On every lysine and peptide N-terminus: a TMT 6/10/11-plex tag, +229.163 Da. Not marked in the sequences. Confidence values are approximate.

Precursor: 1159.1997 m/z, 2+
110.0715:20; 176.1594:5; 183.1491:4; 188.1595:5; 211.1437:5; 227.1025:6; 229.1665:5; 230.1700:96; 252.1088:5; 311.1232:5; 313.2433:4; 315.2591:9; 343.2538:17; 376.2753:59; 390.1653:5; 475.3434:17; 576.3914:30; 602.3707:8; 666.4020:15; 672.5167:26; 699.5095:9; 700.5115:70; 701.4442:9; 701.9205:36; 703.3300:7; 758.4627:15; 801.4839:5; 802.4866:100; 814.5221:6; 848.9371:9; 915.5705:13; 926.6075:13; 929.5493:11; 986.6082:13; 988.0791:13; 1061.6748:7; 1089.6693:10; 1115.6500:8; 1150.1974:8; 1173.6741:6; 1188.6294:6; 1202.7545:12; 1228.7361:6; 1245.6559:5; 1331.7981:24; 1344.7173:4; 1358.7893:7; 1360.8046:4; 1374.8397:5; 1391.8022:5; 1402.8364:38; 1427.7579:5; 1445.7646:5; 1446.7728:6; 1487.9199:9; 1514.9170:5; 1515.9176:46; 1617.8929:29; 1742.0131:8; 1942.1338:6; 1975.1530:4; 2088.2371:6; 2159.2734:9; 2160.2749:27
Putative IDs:
  LKPEYLEALPETVK (99%)
Monoisotopic mass: 2316.3913 Da
Error: -2.8 ppm
Share of listed intensity explained: 80%
Bond coverage: 11 of 13
Residues the ladder does not order: P3-E4, P10-E11
Peak labels: y1 (376.2753) | y2 (475.3434) | y3 (576.3914) | y5 (802.4866) | y6 (915.5705) | y7 (986.6082) | y8 (1115.6500) | y9 (1228.7361) | y10 (1391.8022) | y12 (1617.8929) | y13 (1975.1530) | y13^2 (988.0791) | b1 (343.2538) | b2 (700.5115) | b4 (926.6075) | b5 (1089.6693) | b6 (1202.7545) | b7 (1331.7981) | b7^2 (666.4020) | b8 (1402.8364) | b8^2 (701.9205) | b9 (1515.9176) | b9^2 (758.4627) | b11 (1742.0131) | b13 (1942.1338) | a1 (315.2591) | a2 (672.5167) | a5 (1061.6748) | a8 (1374.8397) | a9 (1487.9199) | precursor-H2O^2 (1150.1974) | int(LP-CO) (183.1491) | int(LP) (211.1437) | int(PE) (227.1025) | int(PEY) (390.1653) | int(PEYLEA) (703.3300) | cleaved tag (230.1700)

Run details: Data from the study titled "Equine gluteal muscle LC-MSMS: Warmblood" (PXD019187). The material is from Equus caballus. Experimental condition: strain: Warmblood; material: gluteus medius muscle; mixed groups: myofibrillar myopathy and control horses in one TMT10 set; extract: RIPA buffer protein extract, tryptic peptides. Proteins were subjected to digestion with trypsin. Instrument | Q Exactive HF.